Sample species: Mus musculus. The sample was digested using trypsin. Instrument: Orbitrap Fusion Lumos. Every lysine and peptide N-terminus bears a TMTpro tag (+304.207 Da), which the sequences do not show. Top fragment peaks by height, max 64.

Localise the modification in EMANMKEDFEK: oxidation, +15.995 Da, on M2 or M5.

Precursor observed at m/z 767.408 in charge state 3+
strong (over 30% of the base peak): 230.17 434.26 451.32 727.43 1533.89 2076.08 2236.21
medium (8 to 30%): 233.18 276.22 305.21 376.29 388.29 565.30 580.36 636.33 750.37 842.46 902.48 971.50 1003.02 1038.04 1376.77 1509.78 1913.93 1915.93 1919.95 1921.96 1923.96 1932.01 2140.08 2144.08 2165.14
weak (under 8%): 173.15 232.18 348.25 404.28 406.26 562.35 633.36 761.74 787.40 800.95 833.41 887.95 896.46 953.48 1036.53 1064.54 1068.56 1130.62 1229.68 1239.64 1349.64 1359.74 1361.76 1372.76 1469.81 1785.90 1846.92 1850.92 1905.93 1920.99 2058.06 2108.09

The residue carrying it is M5: EMANM[Oxidation]KEDFEK. The evidence from b2 at 565.30, b3 at 636.33 and b4 at 750.37 fits M5 and not M2.

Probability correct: 0.99
Peaks accounted for:
ion	m/z
y1	451.32
y2	580.36
y3	727.43
y4	842.46
y5	971.50
b1	434.26
b2	565.30
b3	636.33
b4	750.37
b8++	787.40
y2-H2O	562.35
y5-H2O	953.48
b5-CH4SO	833.41
b8-CH4SO	1509.78
b10-CH4SO	1785.90
a1	406.26
tag ion	305.21